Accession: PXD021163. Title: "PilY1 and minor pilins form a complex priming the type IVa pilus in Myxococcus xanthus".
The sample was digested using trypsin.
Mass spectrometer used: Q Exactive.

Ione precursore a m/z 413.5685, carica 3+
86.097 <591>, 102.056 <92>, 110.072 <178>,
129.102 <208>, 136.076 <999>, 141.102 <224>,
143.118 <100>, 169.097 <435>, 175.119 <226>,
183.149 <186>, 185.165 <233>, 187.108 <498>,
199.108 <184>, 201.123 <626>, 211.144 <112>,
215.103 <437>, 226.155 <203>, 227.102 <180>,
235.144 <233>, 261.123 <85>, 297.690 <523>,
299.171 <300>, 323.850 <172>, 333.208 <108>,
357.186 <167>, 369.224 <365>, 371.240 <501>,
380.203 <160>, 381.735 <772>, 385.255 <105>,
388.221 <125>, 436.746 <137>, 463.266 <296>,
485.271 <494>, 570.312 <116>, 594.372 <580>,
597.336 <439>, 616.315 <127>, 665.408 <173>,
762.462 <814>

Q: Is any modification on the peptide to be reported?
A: The answer is no.

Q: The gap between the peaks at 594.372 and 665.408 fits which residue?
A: Peak-to-peak difference 71.036; matches alanine (A), residue mass 71.037.

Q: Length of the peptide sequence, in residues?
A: Peptide length = 11 residues.

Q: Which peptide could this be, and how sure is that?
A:
1) VDVYPAPKPPR | 0.99

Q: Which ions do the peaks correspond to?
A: Imm-Y at 136.076, y7+ at 762.462, y7++ at 381.735, y5+ at 594.372, y5++ at 297.690, a2+ at 187.108, b2+ at 215.103, PA internal at 169.097, y3+ at 369.224, y8++ at 463.266, y1+ at 175.119, PA-CO internal at 141.102, PK internal at 226.155, y6+ at 665.408, y10++ at 570.312, y6++ at 333.208, YP internal at 261.123

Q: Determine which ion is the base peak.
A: The peak at m/z 136.076 is the ion Imm-Y, which here means the immonium ion of tyrosine.

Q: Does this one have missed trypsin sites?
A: Missed sites: 0.

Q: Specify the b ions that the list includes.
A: b2.

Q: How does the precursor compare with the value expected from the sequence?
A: Since the calculated m/z is 413.5679, the error works out to +1.4 ppm.